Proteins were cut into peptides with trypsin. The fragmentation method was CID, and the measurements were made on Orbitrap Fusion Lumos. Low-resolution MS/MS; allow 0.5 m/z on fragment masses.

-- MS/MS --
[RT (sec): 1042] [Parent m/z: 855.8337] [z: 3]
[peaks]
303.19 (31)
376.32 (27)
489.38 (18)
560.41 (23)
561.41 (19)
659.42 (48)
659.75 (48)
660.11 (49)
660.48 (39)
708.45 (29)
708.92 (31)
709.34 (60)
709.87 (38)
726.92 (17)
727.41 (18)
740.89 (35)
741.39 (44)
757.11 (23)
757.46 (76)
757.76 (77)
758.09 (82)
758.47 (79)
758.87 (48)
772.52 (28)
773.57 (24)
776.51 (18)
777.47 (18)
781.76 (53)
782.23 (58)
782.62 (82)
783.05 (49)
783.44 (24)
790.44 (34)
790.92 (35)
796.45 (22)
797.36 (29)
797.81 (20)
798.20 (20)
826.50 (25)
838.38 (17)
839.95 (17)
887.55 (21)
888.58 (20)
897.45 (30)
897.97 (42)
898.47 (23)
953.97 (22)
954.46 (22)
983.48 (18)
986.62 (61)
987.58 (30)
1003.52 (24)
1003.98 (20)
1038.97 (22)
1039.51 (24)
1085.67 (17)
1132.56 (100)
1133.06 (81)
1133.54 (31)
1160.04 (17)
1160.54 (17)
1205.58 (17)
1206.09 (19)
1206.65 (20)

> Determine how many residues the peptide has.
Number of residues: 19.

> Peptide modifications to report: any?
Yes: a TMT 6/10/11-plex tag on the N-terminus and a TMT 6/10/11-plex tag on K19.

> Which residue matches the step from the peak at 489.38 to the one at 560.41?
It works out to 71.03, which fits alanine (A) (residue mass 71.04).

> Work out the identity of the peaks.
  376.32 y1
  489.38 y2
  560.41 y3
  659.42 y4
  772.52 y5
  887.55 y6
  986.62 y7
  1085.67 y8
  777.47 b5
  740.89 b11++
  790.92 b12++
  839.95 b13++
  897.97 b14++
  954.46 b15++
  1003.52 b16++
  1039.51 b17++
  987.58 y7 13C

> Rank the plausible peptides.
[+229.1629]-SLYALFSQFGHVVDIVALK[+229.1629] - secure

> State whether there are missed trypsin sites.
Count: 0.

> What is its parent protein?
U2 small nuclear ribonucleoprotein B'' (SNRPB2, P08579, Homo sapiens), residues 26 to 44; number of other genes with the same peptide: 1.

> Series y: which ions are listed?
y1, y2, y3, y4, y5, y6, y7 and y8.

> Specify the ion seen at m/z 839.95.
Peak at m/z 839.95, assigned b13++: the first 13 residues (SLYALFSQFGHVV), charge 2+.